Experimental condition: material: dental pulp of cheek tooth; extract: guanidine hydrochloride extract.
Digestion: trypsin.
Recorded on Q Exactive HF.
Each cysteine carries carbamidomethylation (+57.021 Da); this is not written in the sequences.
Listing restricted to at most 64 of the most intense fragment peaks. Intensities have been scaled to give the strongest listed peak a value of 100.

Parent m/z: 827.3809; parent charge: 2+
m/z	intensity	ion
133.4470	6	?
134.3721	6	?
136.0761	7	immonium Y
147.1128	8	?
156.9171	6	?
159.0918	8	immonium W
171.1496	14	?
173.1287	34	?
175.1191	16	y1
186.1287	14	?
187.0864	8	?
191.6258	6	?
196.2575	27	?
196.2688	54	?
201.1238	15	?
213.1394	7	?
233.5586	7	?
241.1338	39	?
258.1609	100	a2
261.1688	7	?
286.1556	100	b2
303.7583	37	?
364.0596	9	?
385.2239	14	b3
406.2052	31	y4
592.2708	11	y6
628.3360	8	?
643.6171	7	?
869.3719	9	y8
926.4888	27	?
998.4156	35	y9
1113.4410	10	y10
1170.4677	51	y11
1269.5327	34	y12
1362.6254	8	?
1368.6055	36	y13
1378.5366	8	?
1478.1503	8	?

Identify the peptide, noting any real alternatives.
WVVVGDENYGEGSSR 99%